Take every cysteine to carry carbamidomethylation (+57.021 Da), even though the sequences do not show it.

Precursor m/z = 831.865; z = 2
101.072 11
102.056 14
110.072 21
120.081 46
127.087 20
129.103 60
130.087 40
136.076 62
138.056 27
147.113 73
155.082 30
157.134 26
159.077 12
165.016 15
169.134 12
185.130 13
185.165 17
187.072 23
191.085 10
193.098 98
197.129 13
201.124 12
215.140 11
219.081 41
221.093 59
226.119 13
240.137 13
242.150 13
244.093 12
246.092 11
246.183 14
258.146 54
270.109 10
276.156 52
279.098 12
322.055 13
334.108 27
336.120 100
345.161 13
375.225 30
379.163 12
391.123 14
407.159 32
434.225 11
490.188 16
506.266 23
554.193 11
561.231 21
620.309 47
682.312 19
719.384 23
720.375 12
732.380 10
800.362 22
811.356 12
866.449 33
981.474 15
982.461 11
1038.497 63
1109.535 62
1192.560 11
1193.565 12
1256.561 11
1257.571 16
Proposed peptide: GYDAM[+15.9949]AGDFVNMVEK (confident, 99%)
Mods: oxidation on M5
Molecular formula: C71H107N17O25S2
Monoisotopic mass: 1661.7065 Da
Backbone bonds with an ion: 13 of 14
Protein match: 60 kDa heat shock protein, mitochondrial (HSPD1, P10809)
Position in protein: 502-516
Measured neutral mass: 1661.715 Da
Assigned peaks:
b3: 336.120
a2: 193.098
y1: 147.113
y9: 1038.497
immonium Y: 136.076
y10: 1109.535
y1-H2O: 129.103
b2: 221.093
y2-H2O: 258.146
y2: 276.156
y5: 620.309
immonium F: 120.081
int. AM[+15.9949]: 219.081
y1-NH3: 130.087
y7: 866.449
b4: 407.159
y3: 375.225
int. DAM[+15.9949]: 334.108
y6: 719.384
y4: 506.266
int. DA: 187.072
b6-CH4SO: 561.231
y11 13C: 1257.571
y8: 981.474
immonium E: 102.056
int. VNM: 345.161
a4: 379.163
int. DA-CO: 159.077
int. YD: 279.098
int. AGD: 244.093
b5: 554.193
int. NM: 246.092
y11: 1256.561
int. AM[+15.9949]-CO: 191.085

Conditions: In terms of species, the sample is from Homo sapiens. Sample details: method: Q Exactive, LC-MS/MS. Note that fragmentation was by HCD.